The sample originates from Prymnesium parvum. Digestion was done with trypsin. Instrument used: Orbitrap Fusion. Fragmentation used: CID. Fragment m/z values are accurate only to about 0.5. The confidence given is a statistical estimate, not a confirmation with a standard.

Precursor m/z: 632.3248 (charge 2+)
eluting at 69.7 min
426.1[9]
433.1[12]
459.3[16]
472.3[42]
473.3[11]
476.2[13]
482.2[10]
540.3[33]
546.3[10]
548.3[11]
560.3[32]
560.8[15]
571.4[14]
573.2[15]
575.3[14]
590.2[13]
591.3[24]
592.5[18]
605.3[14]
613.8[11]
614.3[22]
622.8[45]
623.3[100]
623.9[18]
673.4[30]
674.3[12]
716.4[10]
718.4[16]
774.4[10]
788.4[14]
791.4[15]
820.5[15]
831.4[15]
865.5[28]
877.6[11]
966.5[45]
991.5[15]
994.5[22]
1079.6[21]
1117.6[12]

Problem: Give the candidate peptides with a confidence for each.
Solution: IALTM[+15.9949]IEEAEK
Assignment confidence: very high, 99%
Lower-ranked matches: none found

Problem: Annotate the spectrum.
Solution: {"y4": 476.2, "y9++": 540.3, "b5": 546.3, "y5": 605.3, "prec-H2O++": 623.3, "y6": 718.4, "b7": 788.4, "y7": 865.5, "y8": 966.5, "y9": 1079.6, "b10": 1117.6}

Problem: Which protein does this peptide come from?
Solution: Tryptophan synthase beta chain-like PALP domain-containing protein (AB1Y20_001679, A0AB34KC13), residues 101 to 111.